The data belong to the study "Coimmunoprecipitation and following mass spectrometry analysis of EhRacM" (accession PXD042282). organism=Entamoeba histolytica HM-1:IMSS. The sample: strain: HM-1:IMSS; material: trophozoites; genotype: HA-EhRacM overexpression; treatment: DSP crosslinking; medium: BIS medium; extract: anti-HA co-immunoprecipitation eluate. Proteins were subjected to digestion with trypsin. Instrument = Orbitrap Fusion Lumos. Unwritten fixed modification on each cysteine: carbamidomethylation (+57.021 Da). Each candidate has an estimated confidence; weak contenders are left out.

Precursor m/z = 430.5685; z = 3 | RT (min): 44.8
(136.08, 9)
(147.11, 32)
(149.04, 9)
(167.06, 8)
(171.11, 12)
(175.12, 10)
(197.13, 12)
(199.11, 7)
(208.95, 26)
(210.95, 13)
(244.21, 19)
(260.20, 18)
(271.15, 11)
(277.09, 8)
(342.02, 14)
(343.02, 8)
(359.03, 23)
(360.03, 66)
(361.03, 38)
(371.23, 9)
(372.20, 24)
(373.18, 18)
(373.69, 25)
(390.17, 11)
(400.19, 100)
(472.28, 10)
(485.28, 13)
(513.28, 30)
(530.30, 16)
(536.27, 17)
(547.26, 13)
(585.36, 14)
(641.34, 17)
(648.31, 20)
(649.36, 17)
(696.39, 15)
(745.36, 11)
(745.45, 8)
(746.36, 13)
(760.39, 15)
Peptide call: RGGELQIM(ox)ELK
How sure: near certain
PTMs: oxidation on M8
Chemical formula: C54H96N16O18S
Monoisotopic mass: 1288.6809 Da
Share of listed intensity explained: 45%
Source protein: Glutamate synthase beta subunit, putative (EHI_110520, C4LUA1)
Position in protein: 104-114
Residues whose order the peaks leave open: R1-G3, M8-E9
Marked peaks:
(136.08, 9) [none]
(147.11, 32) [y1]
(149.04, 9) [none]
(167.06, 8) [none]
(171.11, 12) [none]
(175.12, 10) [none]
(197.13, 12) [none]
(199.11, 7) [none]
(208.95, 26) [none]
(210.95, 13) [none]
(244.21, 19) [none]
(260.20, 18) [y2]
(271.15, 11) [b3]
(277.09, 8) [none]
(342.02, 14) [none]
(343.02, 8) [none]
(359.03, 23) [none]
(360.03, 66) [none]
(361.03, 38) [none]
(371.23, 9) [y3-H2O]
(372.20, 24) [a4]
(373.18, 18) [none]
(373.69, 25) [none]
(390.17, 11) [IM(ox)E internal]
(400.19, 100) [b4]
(472.28, 10) [y4-CH4SO]
(485.28, 13) [a5]
(513.28, 30) [b5]
(530.30, 16) [none]
(536.27, 17) [y4]
(547.26, 13) [none]
(585.36, 14) [y5-CH4SO]
(641.34, 17) [b6]
(648.31, 20) [none]
(649.36, 17) [y5]
(696.39, 15) [none]
(745.36, 11) [none]
(745.45, 8) [none]
(746.36, 13) [none]
(760.39, 15) [y6-NH3]